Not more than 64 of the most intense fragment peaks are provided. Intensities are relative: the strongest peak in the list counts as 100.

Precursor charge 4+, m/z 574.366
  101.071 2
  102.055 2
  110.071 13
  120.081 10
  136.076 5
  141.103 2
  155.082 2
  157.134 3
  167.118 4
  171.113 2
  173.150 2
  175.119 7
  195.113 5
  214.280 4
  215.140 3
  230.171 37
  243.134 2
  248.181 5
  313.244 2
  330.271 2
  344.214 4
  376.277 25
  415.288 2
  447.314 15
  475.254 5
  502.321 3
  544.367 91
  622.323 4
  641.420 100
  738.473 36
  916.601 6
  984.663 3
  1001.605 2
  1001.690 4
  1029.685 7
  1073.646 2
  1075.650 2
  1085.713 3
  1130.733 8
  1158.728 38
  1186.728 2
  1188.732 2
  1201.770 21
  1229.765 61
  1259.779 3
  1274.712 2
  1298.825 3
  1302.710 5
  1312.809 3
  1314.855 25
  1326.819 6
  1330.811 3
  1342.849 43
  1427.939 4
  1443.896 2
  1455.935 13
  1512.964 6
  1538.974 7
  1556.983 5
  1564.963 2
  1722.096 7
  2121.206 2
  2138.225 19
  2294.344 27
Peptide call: GSK(+229.16)GK(+229.16)LEAIITPPPAK(+229.16)
Certainty: confident, 99%
Alternative assignments: n/a
Modified residues: a TMT 6/10/11-plex tag on K3, a TMT 6/10/11-plex tag on K5 and a TMT 6/10/11-plex tag on K16
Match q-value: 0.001
From protein: Core histone macro-H2A.1 (MACROH2A1, O75367)
Interpreted peaks:
  101.071 2 (none)
  102.055 2 (immonium E)
  110.071 13 (none)
  120.081 10 (none)
  136.076 5 (none)
  141.103 2 (none)
  155.082 2 (none)
  157.134 3 (none)
  167.118 4 (internal PP-CO)
  171.113 2 (none)
  173.150 2 (none)
  175.119 7 (none)
  195.113 5 (internal PP)
  214.280 4 (none)
  215.140 3 (internal IT)
  230.171 37 (cleaved tag)
  243.134 2 (internal LE)
  248.181 5 (none)
  313.244 2 (none)
  330.271 2 (none)
  344.214 4 (none)
  376.277 25 (y1)
  415.288 2 (internal K(+229.16)G)
  447.314 15 (y2)
  475.254 5 (none)
  502.321 3 (b3)
  544.367 91 (y3)
  622.323 4 (none)
  641.420 100 (y4)
  738.473 36 (y5)
  916.601 6 (b5)
  984.663 3 (none)
  1001.605 2 (none)
  1001.690 4 (a6)
  1029.685 7 (b6)
  1073.646 2 (none)
  1075.650 2 (none)
  1085.713 3 (none)
  1130.733 8 (a7)
  1158.728 38 (b7)
  1186.728 2 (none)
  1188.732 2 (none)
  1201.770 21 (a8)
  1229.765 61 (b8)
  1259.779 3 (none)
  1274.712 2 (none)
  1298.825 3 (none)
  1302.710 5 (none)
  1312.809 3 (none)
  1314.855 25 (a9)
  1326.819 6 (none)
  1330.811 3 (none)
  1342.849 43 (b9)
  1427.939 4 (a10)
  1443.896 2 (none)
  1455.935 13 (b10)
  1512.964 6 (none)
  1538.974 7 (b11-H2O)
  1556.983 5 (b11)
  1564.963 2 (none)
  1722.096 7 (none)
  2121.206 2 (none)
  2138.225 19 (none)
  2294.344 27 (none)

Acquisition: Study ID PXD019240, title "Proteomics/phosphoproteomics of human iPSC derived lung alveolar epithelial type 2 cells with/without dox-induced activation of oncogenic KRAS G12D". The sample comes from Homo sapiens. Recorded for this sample: strain: iPSC line with NKX2-1 GFP and SFTPC tdTomato reporters; material: iPSC-derived alveolar epithelial type 2 cells; genotype: doxycycline-inducible KRAS G12D in AAVS1; extract: whole proteome; tmt mix: doxycycline vs vehicle. Protease for the digest: trypsin. Run on Q Exactive HF-X. Multiply charged fragments may be listed at their singly charged m/z, since the data were charge-deconvoluted.